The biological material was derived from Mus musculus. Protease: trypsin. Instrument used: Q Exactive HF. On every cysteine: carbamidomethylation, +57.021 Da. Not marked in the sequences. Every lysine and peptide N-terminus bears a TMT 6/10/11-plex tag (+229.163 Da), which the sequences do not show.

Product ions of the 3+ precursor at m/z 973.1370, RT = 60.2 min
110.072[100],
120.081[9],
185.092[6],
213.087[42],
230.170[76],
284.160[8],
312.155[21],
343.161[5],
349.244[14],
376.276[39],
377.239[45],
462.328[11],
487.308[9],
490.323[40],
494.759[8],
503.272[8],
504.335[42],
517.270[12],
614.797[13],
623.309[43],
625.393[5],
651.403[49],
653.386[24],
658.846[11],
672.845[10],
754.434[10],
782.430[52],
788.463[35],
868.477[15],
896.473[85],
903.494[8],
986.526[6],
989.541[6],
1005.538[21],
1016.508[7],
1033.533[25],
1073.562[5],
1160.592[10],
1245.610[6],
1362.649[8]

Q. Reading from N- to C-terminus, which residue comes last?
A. K = lysine.

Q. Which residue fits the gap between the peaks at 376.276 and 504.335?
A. Gap: 128.059 | Match: glutamine (Q) | Residue mass: 128.059

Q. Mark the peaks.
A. 376.276: y1; 504.335: y2; 651.403: y3; 788.463: y4; 903.494: y5; 377.239: b1; 490.323: b2; 653.386: b3; 782.430: b4; 896.473: b5; 1033.533: b6; 517.270: b6++; 1245.610: b8; 623.309: b8++; 672.845: b9++; 487.308: y2-NH3; 986.526: y6-CH4SO; 1073.562: y7-CH4SO; 1160.592: y8-CH4SO; 1362.649: y10-CH4SO; 1016.508: b6-NH3; 614.797: b8-NH3++; 349.244: a1; 462.328: a2; 625.393: a3; 754.434: a4; 868.477: a5; 1005.538: a6; 185.092: PD-CO internal; 213.087: PD internal; 312.155: PDV internal; 110.072: Imm-H; 120.081: Imm-F; 230.170: cleaved tag

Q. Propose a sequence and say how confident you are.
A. FIYENHPDVFSDSSM(+15.99)DHFQK 99%